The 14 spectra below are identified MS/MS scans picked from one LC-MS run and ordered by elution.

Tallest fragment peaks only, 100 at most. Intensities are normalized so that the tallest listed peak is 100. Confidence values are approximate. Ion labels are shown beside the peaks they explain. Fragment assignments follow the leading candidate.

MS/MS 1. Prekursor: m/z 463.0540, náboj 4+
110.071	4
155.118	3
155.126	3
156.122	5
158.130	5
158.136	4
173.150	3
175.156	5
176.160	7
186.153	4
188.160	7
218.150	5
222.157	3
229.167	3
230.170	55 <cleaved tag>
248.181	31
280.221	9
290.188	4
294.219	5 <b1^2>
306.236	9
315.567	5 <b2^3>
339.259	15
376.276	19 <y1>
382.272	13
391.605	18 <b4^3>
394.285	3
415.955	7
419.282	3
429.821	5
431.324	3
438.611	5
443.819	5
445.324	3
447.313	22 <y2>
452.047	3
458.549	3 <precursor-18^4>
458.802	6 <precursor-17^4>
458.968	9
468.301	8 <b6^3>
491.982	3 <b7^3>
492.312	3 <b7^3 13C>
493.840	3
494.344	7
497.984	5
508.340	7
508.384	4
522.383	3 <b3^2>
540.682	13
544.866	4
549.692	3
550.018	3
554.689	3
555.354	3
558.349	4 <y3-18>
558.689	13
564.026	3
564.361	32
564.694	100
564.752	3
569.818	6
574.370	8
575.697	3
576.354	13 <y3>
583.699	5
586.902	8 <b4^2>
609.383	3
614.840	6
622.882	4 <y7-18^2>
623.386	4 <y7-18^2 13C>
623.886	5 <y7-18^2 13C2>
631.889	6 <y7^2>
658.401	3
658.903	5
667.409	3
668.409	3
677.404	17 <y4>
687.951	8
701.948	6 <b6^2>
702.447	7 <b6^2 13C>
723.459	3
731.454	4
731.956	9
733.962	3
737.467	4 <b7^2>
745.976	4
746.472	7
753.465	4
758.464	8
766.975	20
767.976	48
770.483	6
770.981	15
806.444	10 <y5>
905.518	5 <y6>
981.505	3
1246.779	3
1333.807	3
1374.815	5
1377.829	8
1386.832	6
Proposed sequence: [+229.1629]-K[+229.1629]K[+229.1629]VETEAK[+229.1629], probability 0.99

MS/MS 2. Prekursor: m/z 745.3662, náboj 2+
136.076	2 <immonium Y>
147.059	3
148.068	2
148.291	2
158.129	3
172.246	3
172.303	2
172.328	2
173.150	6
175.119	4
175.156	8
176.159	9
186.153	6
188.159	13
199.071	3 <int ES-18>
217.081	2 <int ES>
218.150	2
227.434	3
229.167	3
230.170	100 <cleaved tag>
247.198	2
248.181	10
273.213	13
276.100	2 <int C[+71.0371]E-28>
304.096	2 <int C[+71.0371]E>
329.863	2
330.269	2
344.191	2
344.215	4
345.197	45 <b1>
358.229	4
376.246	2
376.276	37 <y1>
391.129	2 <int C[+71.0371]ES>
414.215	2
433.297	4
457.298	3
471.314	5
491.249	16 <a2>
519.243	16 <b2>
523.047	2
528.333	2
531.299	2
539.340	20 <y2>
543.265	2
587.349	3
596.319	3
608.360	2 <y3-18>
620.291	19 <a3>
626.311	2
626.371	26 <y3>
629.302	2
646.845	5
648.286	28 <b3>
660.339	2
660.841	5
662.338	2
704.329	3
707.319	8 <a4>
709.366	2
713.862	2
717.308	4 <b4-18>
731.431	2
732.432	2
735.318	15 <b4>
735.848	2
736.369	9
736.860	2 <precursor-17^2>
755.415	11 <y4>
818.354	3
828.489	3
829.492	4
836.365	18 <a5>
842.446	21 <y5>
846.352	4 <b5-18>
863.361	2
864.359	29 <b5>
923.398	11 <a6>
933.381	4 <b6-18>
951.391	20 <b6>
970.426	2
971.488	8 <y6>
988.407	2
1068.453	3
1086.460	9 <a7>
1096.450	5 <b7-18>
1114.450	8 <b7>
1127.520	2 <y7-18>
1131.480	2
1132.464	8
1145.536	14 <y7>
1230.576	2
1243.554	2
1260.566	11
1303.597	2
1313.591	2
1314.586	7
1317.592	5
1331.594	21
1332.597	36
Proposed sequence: [+229.1629]-DC[+71.0371]ESESYK[+229.1629], probability 0.90

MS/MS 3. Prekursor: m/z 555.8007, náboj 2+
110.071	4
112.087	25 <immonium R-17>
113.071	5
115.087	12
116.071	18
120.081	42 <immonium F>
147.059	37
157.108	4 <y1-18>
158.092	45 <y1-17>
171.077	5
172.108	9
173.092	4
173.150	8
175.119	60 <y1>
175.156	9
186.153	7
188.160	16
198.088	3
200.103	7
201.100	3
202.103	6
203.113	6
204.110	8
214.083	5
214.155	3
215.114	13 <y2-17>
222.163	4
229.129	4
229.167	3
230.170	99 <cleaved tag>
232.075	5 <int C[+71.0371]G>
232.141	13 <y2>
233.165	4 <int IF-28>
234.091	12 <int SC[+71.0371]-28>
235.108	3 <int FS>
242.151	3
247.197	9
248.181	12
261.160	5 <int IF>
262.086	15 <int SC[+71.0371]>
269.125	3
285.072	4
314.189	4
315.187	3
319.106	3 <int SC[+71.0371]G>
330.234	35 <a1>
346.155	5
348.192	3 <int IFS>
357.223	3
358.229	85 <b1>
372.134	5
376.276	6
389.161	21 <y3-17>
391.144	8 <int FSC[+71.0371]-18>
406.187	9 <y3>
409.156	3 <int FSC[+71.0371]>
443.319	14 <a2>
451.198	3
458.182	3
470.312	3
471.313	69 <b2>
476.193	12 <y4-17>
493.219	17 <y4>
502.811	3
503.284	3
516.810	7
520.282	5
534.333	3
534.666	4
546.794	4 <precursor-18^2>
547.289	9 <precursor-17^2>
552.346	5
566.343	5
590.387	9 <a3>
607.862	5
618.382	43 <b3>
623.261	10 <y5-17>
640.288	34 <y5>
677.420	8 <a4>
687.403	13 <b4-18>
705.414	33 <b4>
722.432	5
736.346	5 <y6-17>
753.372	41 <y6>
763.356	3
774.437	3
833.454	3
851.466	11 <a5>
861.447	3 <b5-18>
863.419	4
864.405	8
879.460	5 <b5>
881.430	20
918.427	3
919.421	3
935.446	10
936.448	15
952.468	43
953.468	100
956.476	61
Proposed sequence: [+229.1629]-QIFSC[+71.0371]GR, probability 0.90

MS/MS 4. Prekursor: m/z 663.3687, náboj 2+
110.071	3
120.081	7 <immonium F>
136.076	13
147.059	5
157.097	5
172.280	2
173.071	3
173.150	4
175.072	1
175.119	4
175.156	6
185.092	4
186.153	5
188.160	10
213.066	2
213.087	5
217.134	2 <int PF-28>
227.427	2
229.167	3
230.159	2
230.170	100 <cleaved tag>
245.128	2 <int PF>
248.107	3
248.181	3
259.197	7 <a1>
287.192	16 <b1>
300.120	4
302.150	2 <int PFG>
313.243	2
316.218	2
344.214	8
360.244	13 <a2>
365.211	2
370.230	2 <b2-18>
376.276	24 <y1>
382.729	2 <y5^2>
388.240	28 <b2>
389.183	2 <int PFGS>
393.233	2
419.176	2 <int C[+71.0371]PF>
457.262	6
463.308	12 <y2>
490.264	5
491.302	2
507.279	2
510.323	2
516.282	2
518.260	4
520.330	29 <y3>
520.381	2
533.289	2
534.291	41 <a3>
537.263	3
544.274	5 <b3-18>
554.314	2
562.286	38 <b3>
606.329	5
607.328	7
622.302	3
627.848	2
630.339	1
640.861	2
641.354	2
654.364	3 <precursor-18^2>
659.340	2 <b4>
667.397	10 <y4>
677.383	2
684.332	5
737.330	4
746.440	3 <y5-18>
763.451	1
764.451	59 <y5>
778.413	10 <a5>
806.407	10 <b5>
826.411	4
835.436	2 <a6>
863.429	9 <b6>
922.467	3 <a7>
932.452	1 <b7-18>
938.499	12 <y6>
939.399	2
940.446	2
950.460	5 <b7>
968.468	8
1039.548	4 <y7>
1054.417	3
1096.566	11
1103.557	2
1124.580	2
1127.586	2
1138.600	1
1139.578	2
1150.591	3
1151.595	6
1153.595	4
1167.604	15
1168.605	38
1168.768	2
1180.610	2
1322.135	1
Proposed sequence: [+229.1629]-GTC[+71.0371]PFGSK[+229.1629], probability 0.90

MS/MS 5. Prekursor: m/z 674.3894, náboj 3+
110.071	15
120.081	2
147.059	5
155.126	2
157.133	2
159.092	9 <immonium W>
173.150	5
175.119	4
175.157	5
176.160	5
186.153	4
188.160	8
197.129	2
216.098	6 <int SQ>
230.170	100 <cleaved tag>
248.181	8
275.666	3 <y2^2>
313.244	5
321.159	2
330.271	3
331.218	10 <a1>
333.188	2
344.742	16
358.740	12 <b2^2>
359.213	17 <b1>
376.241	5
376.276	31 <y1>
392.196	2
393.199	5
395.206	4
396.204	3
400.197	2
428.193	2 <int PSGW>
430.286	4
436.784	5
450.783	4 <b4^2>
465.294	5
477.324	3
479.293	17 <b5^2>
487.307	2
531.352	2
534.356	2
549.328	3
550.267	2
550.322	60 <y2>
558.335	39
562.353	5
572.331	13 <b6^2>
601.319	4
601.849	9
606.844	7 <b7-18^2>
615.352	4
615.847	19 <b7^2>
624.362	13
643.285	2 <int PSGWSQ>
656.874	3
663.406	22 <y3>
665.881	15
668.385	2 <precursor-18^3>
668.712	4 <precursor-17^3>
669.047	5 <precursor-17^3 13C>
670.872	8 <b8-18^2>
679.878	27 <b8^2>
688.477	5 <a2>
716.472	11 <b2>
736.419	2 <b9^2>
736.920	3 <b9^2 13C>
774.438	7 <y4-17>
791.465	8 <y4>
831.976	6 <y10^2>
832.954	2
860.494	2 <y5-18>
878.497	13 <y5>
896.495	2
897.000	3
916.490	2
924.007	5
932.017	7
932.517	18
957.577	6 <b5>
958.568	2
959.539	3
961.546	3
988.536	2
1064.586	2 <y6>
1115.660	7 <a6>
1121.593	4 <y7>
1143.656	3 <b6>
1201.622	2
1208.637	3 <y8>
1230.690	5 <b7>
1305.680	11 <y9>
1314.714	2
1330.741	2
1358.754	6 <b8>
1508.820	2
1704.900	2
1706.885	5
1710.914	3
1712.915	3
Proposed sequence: [+229.1629]-EK[+229.1629]PSGWSQIC[+71.0371]K[+229.1629], probability 0.90

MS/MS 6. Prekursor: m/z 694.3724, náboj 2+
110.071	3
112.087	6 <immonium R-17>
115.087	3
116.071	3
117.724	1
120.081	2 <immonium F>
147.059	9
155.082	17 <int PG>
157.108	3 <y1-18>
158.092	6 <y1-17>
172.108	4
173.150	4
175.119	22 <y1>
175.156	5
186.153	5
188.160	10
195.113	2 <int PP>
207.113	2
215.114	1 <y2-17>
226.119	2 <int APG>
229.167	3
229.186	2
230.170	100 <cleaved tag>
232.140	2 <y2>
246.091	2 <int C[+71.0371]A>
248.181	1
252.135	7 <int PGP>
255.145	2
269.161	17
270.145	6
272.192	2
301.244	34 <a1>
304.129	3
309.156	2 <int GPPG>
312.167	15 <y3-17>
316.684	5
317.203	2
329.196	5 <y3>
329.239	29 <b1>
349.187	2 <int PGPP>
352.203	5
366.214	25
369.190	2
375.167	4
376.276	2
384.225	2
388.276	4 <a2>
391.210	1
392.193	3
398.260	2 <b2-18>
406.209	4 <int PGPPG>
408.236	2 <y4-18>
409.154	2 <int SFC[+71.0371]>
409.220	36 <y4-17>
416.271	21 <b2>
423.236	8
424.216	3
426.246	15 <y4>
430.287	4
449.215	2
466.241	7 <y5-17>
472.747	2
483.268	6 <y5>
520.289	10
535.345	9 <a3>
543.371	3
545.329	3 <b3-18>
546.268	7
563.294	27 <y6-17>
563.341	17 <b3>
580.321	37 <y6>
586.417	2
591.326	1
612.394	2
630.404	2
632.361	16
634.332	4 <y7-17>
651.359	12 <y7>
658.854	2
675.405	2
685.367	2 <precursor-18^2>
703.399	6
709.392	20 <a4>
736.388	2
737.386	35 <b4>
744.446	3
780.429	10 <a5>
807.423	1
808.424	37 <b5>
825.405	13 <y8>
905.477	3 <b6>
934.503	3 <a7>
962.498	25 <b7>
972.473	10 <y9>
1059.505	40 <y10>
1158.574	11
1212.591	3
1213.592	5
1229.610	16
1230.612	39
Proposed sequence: [+229.1629]-VSFC[+71.0371]APGPPGR, probability 0.90

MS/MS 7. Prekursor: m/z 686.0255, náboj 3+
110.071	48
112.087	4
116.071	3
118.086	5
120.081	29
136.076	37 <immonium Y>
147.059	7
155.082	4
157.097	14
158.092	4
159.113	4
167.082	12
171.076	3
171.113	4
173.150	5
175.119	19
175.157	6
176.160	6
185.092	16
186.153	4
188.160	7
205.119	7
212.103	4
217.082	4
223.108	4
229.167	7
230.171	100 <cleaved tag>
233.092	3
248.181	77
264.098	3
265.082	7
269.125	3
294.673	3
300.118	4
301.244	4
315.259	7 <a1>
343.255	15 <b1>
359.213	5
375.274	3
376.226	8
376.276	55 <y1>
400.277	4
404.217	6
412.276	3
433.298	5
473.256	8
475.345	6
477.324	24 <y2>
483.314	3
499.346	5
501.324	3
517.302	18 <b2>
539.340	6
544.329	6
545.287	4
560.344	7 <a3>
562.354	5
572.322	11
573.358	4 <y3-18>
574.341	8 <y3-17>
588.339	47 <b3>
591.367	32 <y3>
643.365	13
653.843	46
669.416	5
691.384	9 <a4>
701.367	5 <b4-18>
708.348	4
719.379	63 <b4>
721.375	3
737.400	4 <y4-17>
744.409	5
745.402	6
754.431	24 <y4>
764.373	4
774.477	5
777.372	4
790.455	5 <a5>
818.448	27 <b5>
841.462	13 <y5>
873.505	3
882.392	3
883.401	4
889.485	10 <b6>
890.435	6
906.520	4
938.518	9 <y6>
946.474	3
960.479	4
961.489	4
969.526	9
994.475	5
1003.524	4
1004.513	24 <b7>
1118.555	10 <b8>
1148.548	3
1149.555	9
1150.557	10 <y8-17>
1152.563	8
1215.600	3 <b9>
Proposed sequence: [+229.1629]-LC[+71.0371]AMVADNPSYNTK[+229.1629], probability 0.90
Apparently also in the isolation window: [+229.1629]-ENVATTDTLESTTVGTSV [z=3] - y1 118.086, y2 205.119, b2 473.256, b3 572.322, b4 643.365, b5 744.409, b7 960.479

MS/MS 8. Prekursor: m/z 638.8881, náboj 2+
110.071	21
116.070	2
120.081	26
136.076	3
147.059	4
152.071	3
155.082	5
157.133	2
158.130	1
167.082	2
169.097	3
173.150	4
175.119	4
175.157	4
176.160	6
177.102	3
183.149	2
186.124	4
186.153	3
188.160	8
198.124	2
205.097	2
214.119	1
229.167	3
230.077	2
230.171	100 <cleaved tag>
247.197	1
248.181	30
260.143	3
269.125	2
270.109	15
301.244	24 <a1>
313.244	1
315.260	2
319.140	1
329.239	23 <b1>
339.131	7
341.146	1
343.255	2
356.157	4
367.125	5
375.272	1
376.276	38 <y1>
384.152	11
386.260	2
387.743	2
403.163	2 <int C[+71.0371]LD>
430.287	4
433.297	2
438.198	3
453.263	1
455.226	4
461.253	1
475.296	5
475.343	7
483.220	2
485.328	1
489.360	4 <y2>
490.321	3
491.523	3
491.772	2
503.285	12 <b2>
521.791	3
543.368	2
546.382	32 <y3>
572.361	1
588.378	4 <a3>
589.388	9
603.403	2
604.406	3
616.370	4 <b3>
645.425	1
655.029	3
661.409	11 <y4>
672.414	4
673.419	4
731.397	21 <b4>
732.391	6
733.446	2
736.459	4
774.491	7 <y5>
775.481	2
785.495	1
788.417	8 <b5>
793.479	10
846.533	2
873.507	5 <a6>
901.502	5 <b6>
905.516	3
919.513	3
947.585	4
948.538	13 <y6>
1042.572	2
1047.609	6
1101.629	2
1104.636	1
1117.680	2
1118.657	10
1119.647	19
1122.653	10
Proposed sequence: [+229.1629]-VC[+71.0371]LDGLK[+229.1629], probability 0.90

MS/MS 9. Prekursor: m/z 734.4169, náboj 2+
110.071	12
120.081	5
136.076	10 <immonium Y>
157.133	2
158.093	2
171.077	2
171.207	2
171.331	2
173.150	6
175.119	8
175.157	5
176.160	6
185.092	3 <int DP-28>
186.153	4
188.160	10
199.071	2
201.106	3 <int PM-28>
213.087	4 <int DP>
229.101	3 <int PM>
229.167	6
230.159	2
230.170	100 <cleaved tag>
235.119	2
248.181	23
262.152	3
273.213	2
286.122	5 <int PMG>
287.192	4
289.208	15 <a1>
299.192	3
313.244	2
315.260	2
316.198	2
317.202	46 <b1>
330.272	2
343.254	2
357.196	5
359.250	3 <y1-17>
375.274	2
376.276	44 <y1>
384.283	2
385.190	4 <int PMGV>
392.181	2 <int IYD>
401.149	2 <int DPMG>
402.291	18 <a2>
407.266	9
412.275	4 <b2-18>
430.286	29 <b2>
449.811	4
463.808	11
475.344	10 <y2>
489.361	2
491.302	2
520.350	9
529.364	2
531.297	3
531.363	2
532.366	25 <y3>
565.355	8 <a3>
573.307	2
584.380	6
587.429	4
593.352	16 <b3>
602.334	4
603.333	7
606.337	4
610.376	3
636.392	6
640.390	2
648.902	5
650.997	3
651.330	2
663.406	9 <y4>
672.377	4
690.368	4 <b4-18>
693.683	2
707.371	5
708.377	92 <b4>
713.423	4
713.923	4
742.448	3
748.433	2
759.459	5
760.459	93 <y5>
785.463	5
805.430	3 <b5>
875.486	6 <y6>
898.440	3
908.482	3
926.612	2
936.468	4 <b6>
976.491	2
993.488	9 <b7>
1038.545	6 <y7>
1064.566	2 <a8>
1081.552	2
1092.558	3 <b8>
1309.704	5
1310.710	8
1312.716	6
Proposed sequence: [+229.1629]-SIYDPMGVK[+229.1629], probability 0.99

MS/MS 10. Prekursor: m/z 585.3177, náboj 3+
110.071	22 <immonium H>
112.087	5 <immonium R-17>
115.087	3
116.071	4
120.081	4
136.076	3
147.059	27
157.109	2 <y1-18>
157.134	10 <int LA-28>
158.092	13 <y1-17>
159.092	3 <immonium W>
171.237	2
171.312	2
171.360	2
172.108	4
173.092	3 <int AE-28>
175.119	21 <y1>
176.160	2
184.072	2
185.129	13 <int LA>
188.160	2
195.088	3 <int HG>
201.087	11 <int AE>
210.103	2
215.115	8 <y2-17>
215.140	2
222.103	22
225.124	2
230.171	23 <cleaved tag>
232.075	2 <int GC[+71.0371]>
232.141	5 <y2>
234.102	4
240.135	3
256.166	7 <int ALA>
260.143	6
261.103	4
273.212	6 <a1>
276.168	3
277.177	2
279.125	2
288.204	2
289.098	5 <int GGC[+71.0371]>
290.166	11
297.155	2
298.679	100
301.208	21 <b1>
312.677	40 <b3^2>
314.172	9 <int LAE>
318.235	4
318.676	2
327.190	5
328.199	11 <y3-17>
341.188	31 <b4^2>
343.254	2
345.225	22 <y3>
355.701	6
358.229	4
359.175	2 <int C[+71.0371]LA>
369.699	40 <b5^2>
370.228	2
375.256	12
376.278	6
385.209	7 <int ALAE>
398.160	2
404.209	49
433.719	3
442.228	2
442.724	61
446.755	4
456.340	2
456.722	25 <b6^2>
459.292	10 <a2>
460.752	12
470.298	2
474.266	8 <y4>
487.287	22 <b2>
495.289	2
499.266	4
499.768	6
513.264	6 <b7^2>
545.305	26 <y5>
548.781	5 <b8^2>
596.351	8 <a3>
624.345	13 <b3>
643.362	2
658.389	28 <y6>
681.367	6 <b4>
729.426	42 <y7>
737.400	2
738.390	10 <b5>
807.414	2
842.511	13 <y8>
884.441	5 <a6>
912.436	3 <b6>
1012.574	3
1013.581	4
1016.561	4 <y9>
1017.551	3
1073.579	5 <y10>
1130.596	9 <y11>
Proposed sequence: [+229.1629]-AWHGGC[+71.0371]LALAELGR, probability 0.90

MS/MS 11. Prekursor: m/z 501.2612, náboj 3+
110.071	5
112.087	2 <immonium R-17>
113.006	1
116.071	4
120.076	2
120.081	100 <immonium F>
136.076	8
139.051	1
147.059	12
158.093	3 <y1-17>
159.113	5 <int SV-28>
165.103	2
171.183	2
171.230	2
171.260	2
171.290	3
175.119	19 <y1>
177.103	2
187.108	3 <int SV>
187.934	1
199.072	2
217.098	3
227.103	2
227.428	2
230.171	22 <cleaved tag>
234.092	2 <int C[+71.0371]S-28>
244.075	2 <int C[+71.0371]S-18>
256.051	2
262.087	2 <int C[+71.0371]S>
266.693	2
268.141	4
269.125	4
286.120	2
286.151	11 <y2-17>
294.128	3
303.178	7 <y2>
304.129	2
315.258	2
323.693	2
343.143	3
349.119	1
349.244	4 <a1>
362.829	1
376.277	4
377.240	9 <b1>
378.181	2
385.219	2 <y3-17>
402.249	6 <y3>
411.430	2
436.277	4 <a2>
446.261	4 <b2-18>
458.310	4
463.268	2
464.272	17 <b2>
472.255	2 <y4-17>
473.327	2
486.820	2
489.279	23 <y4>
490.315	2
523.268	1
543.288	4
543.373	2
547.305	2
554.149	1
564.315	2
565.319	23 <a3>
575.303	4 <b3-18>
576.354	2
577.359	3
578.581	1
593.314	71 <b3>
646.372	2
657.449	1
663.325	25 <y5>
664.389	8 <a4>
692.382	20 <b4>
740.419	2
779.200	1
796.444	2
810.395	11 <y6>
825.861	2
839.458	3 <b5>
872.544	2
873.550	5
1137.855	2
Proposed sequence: [+229.1629]-FSEVFC[+71.0371]SVQR, probability 0.90

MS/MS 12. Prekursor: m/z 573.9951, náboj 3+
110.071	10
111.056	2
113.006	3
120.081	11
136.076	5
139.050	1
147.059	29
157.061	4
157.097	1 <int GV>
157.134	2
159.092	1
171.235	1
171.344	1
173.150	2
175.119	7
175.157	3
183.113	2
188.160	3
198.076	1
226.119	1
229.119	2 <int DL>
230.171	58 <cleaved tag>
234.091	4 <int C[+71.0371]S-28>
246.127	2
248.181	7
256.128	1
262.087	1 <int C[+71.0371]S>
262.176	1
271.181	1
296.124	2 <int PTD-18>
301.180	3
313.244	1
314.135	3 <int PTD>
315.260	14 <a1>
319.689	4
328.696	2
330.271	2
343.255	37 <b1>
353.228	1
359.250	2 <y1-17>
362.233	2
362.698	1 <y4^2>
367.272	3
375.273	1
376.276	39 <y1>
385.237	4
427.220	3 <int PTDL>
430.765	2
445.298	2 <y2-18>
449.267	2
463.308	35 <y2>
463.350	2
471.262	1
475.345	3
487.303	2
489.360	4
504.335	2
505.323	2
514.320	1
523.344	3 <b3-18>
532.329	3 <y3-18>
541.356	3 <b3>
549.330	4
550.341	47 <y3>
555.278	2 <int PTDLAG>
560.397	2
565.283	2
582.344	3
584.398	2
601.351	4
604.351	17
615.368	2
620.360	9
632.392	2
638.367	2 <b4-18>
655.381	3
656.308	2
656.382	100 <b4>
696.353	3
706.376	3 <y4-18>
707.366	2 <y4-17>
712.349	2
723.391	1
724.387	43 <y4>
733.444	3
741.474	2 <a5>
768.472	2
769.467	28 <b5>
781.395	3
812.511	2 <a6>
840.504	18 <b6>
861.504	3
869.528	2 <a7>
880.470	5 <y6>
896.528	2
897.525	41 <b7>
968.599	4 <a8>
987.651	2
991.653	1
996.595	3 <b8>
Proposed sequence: [+229.1629]-LPTDLAGVC[+71.0371]SSK[+229.1629], probability 0.90

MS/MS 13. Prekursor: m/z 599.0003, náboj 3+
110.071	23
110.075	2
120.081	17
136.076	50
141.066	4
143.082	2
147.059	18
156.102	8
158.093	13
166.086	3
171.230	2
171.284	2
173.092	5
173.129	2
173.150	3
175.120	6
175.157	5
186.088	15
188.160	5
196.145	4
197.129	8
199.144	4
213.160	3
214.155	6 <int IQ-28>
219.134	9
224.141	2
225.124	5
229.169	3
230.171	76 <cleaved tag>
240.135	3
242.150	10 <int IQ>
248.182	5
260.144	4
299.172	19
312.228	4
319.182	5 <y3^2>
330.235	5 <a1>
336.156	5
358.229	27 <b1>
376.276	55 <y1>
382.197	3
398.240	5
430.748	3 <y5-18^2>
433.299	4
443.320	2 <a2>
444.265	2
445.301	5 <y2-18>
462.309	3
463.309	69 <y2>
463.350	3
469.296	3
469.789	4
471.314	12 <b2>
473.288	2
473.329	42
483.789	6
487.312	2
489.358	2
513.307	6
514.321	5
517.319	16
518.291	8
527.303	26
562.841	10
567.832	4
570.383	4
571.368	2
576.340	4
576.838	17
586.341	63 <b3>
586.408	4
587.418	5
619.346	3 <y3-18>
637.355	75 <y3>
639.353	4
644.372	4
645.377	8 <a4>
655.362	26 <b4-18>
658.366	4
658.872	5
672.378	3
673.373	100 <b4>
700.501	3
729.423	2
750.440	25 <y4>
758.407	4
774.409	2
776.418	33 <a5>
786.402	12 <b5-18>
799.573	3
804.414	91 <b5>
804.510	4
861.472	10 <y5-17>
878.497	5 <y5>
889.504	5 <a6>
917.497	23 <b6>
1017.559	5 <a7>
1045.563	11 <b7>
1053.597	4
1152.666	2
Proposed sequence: [+229.1629]-QLDSMIQLC[+71.0371]SK[+229.1629], probability 0.90

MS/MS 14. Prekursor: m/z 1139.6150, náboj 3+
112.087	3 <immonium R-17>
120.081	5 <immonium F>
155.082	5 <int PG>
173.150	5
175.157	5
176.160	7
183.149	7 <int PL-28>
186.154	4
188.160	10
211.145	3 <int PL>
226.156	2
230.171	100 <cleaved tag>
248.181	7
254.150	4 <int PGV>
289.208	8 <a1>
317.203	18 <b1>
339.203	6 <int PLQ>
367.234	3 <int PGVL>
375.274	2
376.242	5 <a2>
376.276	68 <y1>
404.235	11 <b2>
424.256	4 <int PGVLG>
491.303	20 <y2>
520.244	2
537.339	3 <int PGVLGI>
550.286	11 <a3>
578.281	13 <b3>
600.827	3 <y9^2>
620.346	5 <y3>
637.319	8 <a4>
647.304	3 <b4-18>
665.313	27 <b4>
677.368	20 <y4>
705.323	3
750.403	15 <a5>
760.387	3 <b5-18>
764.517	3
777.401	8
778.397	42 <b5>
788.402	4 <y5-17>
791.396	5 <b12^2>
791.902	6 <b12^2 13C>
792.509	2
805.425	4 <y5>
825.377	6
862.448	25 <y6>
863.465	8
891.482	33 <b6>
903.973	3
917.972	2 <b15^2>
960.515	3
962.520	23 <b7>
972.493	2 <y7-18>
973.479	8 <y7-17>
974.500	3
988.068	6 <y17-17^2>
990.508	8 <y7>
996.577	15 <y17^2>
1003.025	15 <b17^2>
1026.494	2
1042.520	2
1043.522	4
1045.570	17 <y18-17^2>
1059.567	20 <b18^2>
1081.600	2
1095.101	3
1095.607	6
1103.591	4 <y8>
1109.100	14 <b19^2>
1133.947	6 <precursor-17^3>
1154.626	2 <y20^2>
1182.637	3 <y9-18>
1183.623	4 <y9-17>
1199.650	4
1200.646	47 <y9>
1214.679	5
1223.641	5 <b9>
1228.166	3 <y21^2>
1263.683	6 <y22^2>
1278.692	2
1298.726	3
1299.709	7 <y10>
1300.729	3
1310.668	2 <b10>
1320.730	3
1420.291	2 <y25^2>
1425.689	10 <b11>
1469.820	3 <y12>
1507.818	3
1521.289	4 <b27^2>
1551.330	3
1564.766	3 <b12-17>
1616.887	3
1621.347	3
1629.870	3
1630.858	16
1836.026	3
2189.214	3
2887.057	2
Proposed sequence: [+229.1629]-SSC[+71.0371]SLIAFNSDRPGVLGIVPLQGQGEDK[+229.1629], probability 0.90

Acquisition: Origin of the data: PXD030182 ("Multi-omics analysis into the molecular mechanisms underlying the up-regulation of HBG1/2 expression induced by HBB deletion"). The sample is from Homo sapiens. Recorded for this sample: strain: HUDEP2; material: cells; mixed conditions: wild type and HBB knockout. Cleavage enzyme: trypsin. Run on LTQ Orbitrap, fragmented with HCD.